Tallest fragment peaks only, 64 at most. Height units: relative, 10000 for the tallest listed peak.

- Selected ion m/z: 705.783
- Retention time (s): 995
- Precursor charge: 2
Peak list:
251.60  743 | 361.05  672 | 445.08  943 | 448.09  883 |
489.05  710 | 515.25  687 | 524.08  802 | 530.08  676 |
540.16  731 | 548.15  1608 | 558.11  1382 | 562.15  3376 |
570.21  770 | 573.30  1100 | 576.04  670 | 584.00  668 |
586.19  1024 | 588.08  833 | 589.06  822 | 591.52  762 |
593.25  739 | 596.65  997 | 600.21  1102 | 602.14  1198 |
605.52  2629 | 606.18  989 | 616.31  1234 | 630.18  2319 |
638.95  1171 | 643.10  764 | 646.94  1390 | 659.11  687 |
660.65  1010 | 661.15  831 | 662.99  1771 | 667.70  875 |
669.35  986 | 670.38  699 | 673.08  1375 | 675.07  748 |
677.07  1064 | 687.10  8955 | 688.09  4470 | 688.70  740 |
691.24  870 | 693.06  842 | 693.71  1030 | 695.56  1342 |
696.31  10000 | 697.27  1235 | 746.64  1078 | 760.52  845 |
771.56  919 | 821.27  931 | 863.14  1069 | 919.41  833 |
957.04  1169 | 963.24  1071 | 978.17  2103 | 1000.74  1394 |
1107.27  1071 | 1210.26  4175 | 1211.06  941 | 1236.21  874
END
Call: SICEDDWNSGER - very strong
Formula: C56H83N17O24S; Theoretical neutral mass: 1409.5518 Da; Share of listed intensity explained: 35%; Species: Homo sapiens; Measured neutral mass: 1409.551 Da; Cleavage: one end was not made by the enzyme; Residues the ladder does not order: S1-I2, C3-E4, G10-E11
Explained peaks: 361.05 y3, 448.09 y4, 530.08 b5-H2O, 548.15 b5, 562.15 y5, 605.52 y10++, 662.99 b6, 696.31 prec-H2O++, 863.14 y7, 963.24 b8, 978.17 y8, 1107.27 y9 or b10, 1210.26 y10, 1236.21 b11

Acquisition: Source organism: Homo sapiens. Peptides were generated by digestion with trypsin. Run on LTQ Orbitrap Velos. MS2 resolution: low (0.5 m/z tolerance).